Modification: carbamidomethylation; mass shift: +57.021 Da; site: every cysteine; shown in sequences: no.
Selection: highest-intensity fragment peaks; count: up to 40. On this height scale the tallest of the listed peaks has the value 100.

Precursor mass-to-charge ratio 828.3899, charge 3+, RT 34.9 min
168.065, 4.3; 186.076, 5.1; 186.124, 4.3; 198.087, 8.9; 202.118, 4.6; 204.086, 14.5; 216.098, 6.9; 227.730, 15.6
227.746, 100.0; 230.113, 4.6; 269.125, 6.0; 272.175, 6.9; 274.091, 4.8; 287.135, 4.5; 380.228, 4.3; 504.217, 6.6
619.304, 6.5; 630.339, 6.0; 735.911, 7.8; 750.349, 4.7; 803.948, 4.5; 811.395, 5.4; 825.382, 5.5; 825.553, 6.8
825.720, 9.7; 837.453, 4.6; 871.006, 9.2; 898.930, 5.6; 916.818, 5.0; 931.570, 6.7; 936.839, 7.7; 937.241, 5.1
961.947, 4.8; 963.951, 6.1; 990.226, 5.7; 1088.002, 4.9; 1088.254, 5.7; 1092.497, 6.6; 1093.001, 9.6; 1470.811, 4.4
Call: LWGAEMGANEHGVCIANEAINAR
Confidence: 0.50
Neutral mass: 2482.148 Da
Explained peaks: 963.95 is y(18)++, 1092.50 is y(21)++, 825.38 is y(15)-H2O++, 272.18 is a(2), 1093.00 is y(21)++ isotope

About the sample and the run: The protein sample was treated with trypsin for digestion. These are HCD spectra.